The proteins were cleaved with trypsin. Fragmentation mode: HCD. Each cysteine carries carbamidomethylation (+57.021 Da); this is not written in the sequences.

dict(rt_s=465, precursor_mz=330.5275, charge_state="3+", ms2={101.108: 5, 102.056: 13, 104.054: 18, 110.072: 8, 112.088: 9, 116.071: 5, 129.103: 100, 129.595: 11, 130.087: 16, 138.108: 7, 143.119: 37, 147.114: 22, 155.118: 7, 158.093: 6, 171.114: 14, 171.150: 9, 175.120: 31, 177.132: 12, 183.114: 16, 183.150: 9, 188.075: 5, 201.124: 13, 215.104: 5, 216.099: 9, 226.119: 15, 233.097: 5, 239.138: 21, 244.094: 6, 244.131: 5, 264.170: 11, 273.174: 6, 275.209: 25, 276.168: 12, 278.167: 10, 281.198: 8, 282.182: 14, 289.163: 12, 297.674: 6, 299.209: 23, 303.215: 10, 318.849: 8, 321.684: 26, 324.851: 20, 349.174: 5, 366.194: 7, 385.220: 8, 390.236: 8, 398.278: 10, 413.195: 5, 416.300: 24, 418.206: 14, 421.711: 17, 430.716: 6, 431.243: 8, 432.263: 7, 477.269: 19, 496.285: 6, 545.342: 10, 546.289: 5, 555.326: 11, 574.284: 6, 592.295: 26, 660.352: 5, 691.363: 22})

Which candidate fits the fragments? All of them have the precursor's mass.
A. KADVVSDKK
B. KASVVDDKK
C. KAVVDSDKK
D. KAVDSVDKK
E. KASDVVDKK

Option C, KAVVDSDKK. The number of matched b and y ions is 7 for A, 5 for B, 11 for C, 7 for D and 5 for E.

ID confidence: 0.99
Ions assigned:
mz,ion
101.108,a1
129.103,y1-H2O
129.595,y2-NH3²⁺
130.087,y1-NH3
138.108,y2²⁺
147.114,y1
183.114,b2-NH3
239.138,y4²⁺
275.209,y2
281.198,b3-H2O
282.182,b3-NH3
299.209,b3
324.851,parent-NH3³⁺
390.236,y3
398.278,b4
431.243,y8²⁺
477.269,y4
574.284,y5-H2O
592.295,y5
691.363,y6